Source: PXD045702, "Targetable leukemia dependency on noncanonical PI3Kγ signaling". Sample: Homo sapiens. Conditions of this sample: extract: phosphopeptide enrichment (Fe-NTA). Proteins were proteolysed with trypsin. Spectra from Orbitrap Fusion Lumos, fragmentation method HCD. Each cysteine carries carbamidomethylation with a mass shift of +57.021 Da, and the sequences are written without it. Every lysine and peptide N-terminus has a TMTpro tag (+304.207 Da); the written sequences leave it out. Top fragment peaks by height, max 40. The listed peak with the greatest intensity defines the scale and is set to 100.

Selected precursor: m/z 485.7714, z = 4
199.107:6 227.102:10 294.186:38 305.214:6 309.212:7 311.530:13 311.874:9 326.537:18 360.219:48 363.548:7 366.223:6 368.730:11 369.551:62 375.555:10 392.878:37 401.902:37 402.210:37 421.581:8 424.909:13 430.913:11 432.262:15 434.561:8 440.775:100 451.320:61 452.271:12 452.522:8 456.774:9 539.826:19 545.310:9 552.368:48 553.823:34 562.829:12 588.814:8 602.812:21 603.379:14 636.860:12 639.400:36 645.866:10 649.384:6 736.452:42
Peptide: RRPPS[Phospho]PEPSTK (99%)
Precursor mass error: +1.4 ppm | Bond coverage: 5 of 10 | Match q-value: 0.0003 | Source protein: Spectrin beta chain, non-erythrocytic 1 (SPTBN1, Q01082) | Species: Homo sapiens | Precursor neutral mass: 1939.056 Da
Annotated peaks: b5-H3PO4 2+ 440.775, y1 451.320, y4-NH3 2+ 360.219, y2 552.368, y4 736.452, b7 3+ 402.210, y3 639.400, b7-H3PO4 2+ 553.823, b7 2+ 602.812, y4 2+ 368.730, int. PE 227.102, b9-H3PO4 2+ 645.866, b8 3+ 434.561, b2 2+ 309.212, int. PE-CO 199.107, intact tag 305.214